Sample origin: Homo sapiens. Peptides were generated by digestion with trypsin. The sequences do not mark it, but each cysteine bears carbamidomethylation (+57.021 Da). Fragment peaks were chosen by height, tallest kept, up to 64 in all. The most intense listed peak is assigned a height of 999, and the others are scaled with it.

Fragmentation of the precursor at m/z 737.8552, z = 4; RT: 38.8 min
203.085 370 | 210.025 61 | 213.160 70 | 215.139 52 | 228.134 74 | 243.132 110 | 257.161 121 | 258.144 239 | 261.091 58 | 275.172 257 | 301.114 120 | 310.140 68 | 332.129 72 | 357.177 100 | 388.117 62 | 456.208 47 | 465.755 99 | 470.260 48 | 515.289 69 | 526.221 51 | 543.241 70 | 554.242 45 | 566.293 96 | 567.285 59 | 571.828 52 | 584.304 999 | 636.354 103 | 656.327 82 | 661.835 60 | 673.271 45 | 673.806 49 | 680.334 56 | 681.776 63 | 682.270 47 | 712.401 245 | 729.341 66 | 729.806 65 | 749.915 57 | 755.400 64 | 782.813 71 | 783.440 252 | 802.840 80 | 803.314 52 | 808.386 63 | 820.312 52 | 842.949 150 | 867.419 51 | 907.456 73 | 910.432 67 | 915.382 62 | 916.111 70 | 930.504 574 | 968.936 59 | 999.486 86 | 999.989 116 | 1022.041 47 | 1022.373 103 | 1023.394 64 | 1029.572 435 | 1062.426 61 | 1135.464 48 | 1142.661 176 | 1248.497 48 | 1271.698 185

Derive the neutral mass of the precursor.
Subtract 1.00728 from the m/z and multiply the result by 4: 2947.392 Da.

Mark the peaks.
b2 = 203.085 | internal IV = 213.160 | internal LE-CO = 215.139 | internal NI = 228.134 | internal LE = 243.132 | y2-H2O = 257.161 | y2-NH3 = 258.144 | internal ME = 261.091 | y2 = 275.172 | internal GEN = 301.114 | internal PPD = 310.140 | b3 = 332.129 | internal ENI = 357.177 | y8 2+ = 465.755 | internal NIEI = 470.260 | y9 2+ = 515.289 | y5-H2O = 566.293 | y10 2+ = 571.828 | y5 = 584.304 | y11 2+ = 636.354 | y6 = 712.401 | y13 2+ = 749.915 | b14 2+ = 782.813 | y7 = 783.440 | y15 2+ = 842.949 | y24 3+ = 916.111 | y8 = 930.504 | y9 = 1029.572 | b10 = 1135.464 | y10 = 1142.661 | y11 = 1271.698

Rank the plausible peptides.
* AMEEM[Oxidation]NGKDLEGENIEIVFAKPPDQK 98%